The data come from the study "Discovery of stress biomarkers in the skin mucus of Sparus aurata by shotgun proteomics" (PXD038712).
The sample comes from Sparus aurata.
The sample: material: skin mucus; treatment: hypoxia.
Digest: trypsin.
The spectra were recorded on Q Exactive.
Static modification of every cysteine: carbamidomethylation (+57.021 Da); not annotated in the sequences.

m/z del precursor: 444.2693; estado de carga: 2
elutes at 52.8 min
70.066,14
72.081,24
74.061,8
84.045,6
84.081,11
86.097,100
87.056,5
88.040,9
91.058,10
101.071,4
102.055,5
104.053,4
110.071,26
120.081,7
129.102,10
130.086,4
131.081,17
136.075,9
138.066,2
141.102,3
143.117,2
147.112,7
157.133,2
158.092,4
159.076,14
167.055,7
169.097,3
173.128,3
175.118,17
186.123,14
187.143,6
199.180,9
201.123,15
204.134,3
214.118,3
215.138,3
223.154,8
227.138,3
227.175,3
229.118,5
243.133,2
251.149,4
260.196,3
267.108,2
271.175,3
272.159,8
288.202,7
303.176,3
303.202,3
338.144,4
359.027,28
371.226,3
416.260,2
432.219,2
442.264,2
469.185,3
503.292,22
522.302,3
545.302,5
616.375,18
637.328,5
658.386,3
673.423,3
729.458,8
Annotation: 175.118: y1, 288.202: y2, 416.260: y3, 503.292: y4, 616.375: y5, 729.458: y6, 159.076: b2, 272.159: b3, 158.092: y1-NH3, 271.175: y2-NH3, 131.081: a2, 442.264: int LLSQ, 84.045: Q-NH3 immonium, 86.097: L/I immonium, 101.071: Q immonium
What it could be: {"SALLSQIR": "99%"}
Modifications: none | Calculated monoisotopic mass: 886.5236 Da | Precursor mass error: +0.5 ppm | Bonds covered: 6 of 7 | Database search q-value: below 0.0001 | Species: Sparus aurata | Precursor neutral mass: 886.524 Da